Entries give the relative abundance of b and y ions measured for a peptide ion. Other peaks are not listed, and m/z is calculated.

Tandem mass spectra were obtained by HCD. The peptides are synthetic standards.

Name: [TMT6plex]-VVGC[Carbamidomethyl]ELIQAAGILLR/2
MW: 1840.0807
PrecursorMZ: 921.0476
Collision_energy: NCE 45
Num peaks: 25
175.119 72 y1
288.203 10 y2
329.239 100 b1
401.287 8 y3
428.307 29 b2
485.328 20 b3
514.371 4 y4
571.393 8 y5
642.430 8 y6
645.359 25 b4
713.467 10 y7
774.402 90 b5
841.525 8 y8
887.486 62 b6
954.609 8 y9
1000.570 19 b7
1067.693 10 y10
1128.628 7 b8
1196.736 4 y11
1199.666 2 b9
1270.703 2 b10
1327.724 1 b11
1356.767 2 y12
1413.788 7 y13
1512.857 6 y14

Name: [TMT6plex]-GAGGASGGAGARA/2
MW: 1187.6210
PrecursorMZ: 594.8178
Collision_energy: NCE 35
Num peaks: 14
358.229 4 b2
415.250 5 b3
472.272 4 b4
543.309 6 b5
550.294 14 b12^2
559.295 100 y7
630.341 5 b6
687.362 4 b7
744.384 11 b8
815.421 6 b9
831.407 10 y11
872.442 7 b10
902.444 7 y12
943.479 6 b11

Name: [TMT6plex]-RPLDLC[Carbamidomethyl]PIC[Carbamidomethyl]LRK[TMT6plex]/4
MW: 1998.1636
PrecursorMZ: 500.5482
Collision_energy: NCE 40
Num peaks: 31
193.639 8 b1^2
242.166 1 b2^2
298.708 5 b3^2
323.234 4 y3^2
339.214 2 y6^3
356.221 100 b4^2
376.276 27 y1
386.271 5 b1
403.249 5 y4^2
412.763 18 b5^2
459.791 8 y5^2
483.324 1 b2
492.779 62 b6^2
508.318 66 y6^2
541.305 11 b7^2
541.972 1 b11^3
588.333 25 y7^2
596.408 2 b3
597.847 10 b8^2
644.875 28 y8^2
677.862 5 b9^2
702.389 9 y9^2
711.435 10 b4
734.404 2 b10^2
758.931 3 y10^2
805.492 3 y4
824.519 3 b5
984.550 3 b6
1015.628 8 y6
1175.659 1 y7
1194.687 1 b8

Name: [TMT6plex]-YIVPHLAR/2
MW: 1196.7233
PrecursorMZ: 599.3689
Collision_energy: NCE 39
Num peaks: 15
175.119 59 y1
246.156 6 y2
393.234 39 b1
420.252 39 b5^2
476.795 8 b6^2
496.299 3 y4
506.318 46 b2
512.313 5 b7^2
593.352 31 y5
605.386 100 b3
692.420 16 y6
702.439 6 b4
805.504 17 y7
839.498 11 b5
952.582 2 b6

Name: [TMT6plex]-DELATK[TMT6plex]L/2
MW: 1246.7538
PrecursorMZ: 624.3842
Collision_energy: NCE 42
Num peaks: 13
132.102 4 y1
345.197 69 b1
452.289 5 y6^2
474.240 100 b2
489.360 32 y2
558.837 25 b6^2
587.324 72 b3
590.407 42 y3
658.361 69 b4
661.445 43 y4
759.409 25 b5
774.529 20 y5
903.571 18 y6

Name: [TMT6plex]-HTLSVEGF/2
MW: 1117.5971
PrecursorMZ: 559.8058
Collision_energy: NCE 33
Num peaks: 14
166.086 88 y1
223.108 47 y2
334.700 84 b4^2
352.150 5 y3
367.229 20 b1
384.234 10 b5^2
448.756 16 b6^2
468.277 39 b2
477.266 3 b7^2
581.361 45 b3
668.393 100 b4
767.461 42 b5
896.504 44 b6
953.525 16 b7

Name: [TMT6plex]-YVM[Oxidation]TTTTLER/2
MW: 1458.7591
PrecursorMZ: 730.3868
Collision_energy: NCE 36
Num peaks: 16
175.119 100 y1
304.162 3 y2
393.234 87 b1
417.246 9 y3
492.302 51 b2
518.293 14 y4
619.341 14 y5
639.337 8 b3
720.389 46 y6
740.385 4 b4
821.436 22 y7
841.433 9 b5
968.472 9 y8
1043.528 10 b7
1067.540 5 y9
1285.655 4 b9

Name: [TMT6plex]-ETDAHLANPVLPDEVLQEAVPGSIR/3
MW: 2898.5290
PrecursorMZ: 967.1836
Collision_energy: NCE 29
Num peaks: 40
175.119 5 y1
359.213 2 b1
392.195 52 b5^2
448.737 28 b6^2
484.256 32 b7^2
529.309 46 y5
541.277 100 b8^2
575.287 16 b3
589.804 51 b9^2
628.378 7 y6
639.338 49 b10^2
646.325 21 b4
695.880 22 b11^2
699.415 14 y7
755.399 6 y14^2
783.383 22 b5
811.941 1 y15^2
828.457 14 y8
866.441 5 b14^2
896.468 15 b6
910.002 2 y17^2
915.975 4 b15^2
956.516 15 y9
967.023 20 y18^2
972.517 4 b16^2
1036.547 2 b17^2
1069.600 17 y10
1081.548 32 b8
1101.068 4 b18^2
1136.587 2 b19^2
1168.668 9 y11
1277.669 9 b10
1297.711 11 y12
1390.753 14 b11
1412.738 5 y13
1509.791 99 y14
1622.875 17 y15
1721.943 4 y16
1818.996 9 y17
1933.039 2 y18

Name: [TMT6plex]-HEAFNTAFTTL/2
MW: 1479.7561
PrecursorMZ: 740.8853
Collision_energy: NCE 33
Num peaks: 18
132.102 4 y1
233.150 38 y2
334.197 8 y3
367.229 8 b1
414.714 42 b5^2
465.238 100 b6^2
481.266 2 y4
496.272 13 b2
500.756 50 b7^2
567.309 19 b3
574.290 10 b8^2
624.814 8 b9^2
714.377 23 b4
828.420 23 b5
929.468 19 b6
1000.505 50 b7
1147.573 25 b8
1248.621 4 b9

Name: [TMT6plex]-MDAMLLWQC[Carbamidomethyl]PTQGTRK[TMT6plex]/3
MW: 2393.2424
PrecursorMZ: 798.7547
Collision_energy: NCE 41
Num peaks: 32
345.727 1 y4^2
361.211 11 b1
376.276 18 y1
409.756 2 y5^2
476.238 55 b2
508.806 11 y7^2
532.377 1 y2
547.275 44 b3
588.821 8 y8^2
633.424 1 y3
652.851 8 y9^2
678.315 89 b4
690.446 8 y4
745.890 11 y10^2
791.399 100 b5
802.432 8 y11^2
818.505 4 y5
858.974 4 y12^2
904.483 71 b6
919.552 4 y6
924.495 2 y13^2
960.013 4 y14^2
1009.994 2 b15^2
1016.605 38 y7
1090.563 9 b7
1176.636 25 y8
1218.621 5 b8
1304.694 19 y9
1378.652 1 b9
1490.774 21 y10
1603.858 9 y11
1716.942 3 y12